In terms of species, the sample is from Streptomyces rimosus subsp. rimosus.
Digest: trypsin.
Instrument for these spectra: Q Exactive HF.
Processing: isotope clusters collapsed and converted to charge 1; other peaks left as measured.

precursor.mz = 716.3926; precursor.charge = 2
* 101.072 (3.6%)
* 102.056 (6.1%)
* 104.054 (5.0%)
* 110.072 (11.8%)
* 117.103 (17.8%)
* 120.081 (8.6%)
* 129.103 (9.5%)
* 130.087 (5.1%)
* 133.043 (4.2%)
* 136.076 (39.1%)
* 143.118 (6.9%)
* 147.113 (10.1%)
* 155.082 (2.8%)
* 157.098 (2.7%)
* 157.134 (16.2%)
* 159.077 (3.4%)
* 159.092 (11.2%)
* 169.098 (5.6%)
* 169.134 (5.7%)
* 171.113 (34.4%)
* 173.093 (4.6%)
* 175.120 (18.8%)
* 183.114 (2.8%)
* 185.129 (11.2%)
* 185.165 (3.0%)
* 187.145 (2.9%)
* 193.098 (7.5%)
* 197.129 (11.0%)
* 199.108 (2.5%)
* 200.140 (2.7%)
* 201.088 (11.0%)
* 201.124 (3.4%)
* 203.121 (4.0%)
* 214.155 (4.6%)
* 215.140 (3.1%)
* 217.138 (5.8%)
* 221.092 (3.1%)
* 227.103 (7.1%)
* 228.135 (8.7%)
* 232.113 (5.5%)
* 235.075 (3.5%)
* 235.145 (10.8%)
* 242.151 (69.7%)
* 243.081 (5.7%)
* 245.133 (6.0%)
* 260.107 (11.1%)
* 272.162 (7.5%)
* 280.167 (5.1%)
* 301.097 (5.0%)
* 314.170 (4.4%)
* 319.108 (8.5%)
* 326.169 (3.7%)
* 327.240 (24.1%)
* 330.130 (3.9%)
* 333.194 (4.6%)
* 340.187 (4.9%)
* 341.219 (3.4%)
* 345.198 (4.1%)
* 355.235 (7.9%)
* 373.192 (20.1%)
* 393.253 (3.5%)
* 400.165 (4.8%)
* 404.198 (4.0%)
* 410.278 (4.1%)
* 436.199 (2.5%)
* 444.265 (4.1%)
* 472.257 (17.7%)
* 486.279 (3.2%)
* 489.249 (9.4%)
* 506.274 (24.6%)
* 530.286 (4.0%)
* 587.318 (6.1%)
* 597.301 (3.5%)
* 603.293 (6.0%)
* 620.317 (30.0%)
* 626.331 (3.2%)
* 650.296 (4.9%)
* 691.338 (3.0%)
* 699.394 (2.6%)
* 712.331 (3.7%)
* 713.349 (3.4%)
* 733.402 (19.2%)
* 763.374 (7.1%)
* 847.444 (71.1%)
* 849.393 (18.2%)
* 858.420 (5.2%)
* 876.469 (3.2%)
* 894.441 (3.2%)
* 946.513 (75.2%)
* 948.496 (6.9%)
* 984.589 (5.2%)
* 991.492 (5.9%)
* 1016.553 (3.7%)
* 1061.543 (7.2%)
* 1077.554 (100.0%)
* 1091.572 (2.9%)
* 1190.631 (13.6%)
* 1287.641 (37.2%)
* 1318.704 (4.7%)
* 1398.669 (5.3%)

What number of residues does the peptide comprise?
Length: 13 residues.

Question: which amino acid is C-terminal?
That is arginine (R).

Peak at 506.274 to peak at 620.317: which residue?
It works out to 114.043, which fits asparagine (N) (residue mass 114.043).

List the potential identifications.
IGAIMVNINPAYR (prob. 99%)

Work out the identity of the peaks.
M immonium (104.054) | Y immonium (136.076) | a2 (143.118) | internal-AI-CO (157.134) | internal-PA (169.098) | b2 (171.113) | y1 (175.120) | internal-AI (185.129) | internal-NI-CO (200.140) | a3 (214.155) | internal-IM-CO (217.138) | internal-NI (228.135) | b3 (242.151) | internal-IM (245.133) | a4 (327.240) | b4 (355.235) | internal-GAIM (373.192) | b5 (486.279) | y4-NH3 (489.249) | y4 (506.274) | y5-NH3 (603.293) | y5 (620.317) | b7 (699.394) | y6 (733.402) | y7 (847.444) | y8 (946.513) | y9 (1077.554) | y10 (1190.631) | y12 (1318.704)

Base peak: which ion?
m/z 1077.554 is assigned as y9, that is, the last 9 residues (MVNINPAYR), charge 1+.

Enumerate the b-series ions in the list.
b2, b3, b4, b5 and b7.